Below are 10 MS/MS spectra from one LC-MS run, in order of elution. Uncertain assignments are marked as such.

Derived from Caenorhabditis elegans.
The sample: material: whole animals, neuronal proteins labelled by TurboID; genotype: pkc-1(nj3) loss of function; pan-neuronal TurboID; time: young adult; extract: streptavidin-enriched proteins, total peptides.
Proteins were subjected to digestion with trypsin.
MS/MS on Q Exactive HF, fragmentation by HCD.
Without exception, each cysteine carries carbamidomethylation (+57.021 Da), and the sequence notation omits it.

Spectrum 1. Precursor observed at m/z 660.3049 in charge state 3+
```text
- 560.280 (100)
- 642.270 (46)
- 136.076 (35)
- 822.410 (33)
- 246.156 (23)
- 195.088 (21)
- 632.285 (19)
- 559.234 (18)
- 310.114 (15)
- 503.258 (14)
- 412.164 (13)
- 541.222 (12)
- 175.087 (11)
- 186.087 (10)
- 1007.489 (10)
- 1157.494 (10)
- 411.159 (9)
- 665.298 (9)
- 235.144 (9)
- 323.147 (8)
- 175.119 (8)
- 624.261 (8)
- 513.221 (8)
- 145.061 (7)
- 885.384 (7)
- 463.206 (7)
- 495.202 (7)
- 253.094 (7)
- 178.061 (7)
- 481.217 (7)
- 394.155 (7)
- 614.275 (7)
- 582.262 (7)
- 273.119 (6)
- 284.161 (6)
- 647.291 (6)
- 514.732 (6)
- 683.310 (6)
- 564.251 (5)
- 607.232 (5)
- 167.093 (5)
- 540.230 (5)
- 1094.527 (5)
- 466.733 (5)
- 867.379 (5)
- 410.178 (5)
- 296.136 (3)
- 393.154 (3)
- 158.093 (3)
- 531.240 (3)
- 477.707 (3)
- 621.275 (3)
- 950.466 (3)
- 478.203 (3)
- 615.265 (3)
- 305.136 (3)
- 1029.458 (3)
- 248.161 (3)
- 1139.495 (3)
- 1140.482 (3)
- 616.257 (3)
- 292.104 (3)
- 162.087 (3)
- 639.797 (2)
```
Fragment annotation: no assignments
First choice: unknown

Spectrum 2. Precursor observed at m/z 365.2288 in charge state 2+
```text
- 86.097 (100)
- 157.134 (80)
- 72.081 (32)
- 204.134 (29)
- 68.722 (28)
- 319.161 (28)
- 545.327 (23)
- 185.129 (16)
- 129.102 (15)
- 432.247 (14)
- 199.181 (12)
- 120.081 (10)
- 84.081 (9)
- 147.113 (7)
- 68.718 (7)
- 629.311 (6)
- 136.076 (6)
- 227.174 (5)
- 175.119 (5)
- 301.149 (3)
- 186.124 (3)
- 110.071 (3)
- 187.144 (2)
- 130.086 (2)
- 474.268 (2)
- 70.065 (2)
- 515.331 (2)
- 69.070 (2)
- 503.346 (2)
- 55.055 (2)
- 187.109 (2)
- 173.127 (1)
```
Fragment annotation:
84.081  imm(K-17)
86.097  imm(L/I)
129.102  y1-18
130.086  y1-17
147.113  y1
157.134  a2
185.129  b2
186.124  y2-18
187.109  y2-17
199.181  int. II-28
204.134  y2
227.174  int. II
301.149  y3-18
319.161  y3
432.247  y4
545.327  y5
First choice: AIIIDGK
Estimated confidence: 90%

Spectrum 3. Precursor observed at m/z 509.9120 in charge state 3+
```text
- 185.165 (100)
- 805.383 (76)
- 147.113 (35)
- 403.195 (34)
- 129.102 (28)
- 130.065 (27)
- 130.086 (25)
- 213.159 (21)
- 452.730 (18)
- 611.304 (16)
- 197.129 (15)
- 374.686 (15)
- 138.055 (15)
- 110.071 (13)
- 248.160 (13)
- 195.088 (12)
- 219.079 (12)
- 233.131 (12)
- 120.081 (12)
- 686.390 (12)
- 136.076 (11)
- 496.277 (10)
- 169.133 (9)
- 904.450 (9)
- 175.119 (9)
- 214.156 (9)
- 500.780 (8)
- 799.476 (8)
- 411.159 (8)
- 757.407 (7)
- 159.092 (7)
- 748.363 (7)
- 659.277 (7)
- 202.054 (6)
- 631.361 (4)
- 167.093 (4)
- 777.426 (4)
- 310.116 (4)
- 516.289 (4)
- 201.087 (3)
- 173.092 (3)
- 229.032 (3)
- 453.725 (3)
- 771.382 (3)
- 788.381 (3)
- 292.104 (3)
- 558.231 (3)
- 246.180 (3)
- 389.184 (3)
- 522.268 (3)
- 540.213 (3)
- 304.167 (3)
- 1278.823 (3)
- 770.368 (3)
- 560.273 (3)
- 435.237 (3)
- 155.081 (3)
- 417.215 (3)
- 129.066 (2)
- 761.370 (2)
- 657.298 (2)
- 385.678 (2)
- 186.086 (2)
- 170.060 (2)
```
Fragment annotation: no assignments
First choice: unidentified

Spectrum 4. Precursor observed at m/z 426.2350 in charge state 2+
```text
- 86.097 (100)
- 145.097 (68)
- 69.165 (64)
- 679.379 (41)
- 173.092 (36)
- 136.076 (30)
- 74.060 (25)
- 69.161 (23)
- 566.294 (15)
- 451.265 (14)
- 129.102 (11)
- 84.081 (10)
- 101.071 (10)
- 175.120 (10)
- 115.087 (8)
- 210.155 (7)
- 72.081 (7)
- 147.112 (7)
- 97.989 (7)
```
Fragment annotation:
74.060  a1
86.097  imm(L/I)
136.076  imm(Y)
145.097  a2
173.092  b2
175.120  y1
451.265  y3
566.294  y4
679.379  y5
First choice: TAIDLYR
Estimated confidence: 80%
Not ruled out: something unlisted (confidence 20%)

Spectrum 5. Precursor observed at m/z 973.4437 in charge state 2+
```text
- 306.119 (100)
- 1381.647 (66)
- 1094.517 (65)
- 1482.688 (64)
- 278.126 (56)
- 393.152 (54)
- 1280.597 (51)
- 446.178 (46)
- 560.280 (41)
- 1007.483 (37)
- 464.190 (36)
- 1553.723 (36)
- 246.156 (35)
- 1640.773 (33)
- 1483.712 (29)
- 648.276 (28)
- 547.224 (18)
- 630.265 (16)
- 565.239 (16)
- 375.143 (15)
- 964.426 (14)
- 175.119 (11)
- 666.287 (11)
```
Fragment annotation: no assignments
First choice: unidentified

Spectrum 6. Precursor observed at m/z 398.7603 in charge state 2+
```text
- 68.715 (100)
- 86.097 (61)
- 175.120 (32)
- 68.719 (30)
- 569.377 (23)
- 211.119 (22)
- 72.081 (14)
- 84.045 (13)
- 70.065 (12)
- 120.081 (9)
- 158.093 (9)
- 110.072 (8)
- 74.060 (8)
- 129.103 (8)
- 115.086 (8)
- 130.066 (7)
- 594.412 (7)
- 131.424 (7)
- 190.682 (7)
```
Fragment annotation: no assignments
First choice: not identified

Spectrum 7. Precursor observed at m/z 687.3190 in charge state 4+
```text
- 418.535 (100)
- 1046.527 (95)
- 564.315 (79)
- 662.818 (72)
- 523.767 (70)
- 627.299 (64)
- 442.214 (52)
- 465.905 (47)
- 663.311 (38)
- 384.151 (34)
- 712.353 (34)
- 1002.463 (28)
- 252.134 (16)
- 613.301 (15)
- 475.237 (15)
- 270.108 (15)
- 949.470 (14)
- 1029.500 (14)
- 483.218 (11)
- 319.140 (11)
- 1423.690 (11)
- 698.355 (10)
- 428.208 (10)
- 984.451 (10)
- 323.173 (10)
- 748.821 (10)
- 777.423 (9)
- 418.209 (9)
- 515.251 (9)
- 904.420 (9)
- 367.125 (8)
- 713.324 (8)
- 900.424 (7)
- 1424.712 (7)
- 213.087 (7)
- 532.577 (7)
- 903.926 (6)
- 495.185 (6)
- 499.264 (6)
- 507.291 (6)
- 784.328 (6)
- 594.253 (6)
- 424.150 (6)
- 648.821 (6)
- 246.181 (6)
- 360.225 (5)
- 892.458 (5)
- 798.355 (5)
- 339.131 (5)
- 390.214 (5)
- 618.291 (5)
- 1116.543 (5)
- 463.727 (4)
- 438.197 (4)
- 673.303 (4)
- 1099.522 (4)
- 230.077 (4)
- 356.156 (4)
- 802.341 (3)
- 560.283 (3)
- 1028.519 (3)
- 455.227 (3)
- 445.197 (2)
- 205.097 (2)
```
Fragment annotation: no assignments
First choice: unassigned

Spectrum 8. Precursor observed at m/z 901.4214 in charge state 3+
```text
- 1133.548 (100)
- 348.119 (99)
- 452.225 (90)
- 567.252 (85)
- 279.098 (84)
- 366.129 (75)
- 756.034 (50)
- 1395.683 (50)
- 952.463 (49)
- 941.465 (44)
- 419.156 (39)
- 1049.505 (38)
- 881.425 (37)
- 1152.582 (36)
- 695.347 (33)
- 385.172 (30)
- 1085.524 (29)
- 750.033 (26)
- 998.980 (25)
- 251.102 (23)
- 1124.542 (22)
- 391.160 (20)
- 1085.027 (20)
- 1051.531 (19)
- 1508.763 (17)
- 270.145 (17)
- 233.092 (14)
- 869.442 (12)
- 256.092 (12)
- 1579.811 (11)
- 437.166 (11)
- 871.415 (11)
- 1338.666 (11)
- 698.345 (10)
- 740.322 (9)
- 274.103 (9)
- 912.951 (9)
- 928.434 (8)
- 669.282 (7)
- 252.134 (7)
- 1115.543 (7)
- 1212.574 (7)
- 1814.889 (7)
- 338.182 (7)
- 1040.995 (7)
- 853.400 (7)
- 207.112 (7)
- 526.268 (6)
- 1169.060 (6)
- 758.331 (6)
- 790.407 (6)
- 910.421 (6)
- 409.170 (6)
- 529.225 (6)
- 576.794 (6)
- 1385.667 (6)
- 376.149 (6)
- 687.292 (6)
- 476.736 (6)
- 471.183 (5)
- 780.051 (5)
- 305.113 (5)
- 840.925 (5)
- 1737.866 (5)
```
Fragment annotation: no assignments
First choice: no reliable match

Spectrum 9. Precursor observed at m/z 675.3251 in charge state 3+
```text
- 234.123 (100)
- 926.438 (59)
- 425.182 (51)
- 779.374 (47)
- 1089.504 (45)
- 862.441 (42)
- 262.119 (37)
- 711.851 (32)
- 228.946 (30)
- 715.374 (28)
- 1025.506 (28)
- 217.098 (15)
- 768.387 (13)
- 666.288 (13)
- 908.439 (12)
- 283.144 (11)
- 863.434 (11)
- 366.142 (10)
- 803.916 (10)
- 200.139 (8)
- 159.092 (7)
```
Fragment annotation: no assignments
First choice: not identified
Several fragments fit a peptide of similar m/z: NFYFLEM(ox)NTR (2+, m/z 675.81): b2 262.119, b3 425.182, y5 666.288, y6 779.374, y7 926.438, y8 1089.504

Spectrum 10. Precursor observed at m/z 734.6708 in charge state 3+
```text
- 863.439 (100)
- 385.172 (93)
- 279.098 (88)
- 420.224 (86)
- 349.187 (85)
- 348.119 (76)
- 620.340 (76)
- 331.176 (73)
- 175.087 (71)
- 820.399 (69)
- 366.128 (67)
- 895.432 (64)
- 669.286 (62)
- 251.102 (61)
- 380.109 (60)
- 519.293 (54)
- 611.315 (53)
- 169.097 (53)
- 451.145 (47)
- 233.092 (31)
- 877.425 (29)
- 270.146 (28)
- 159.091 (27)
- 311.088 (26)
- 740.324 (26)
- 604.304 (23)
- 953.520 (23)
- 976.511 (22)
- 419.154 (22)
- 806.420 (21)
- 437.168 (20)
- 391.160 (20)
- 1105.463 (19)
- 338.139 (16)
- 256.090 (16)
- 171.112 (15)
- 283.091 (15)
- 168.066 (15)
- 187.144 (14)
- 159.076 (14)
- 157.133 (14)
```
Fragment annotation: no assignments
First choice: unidentified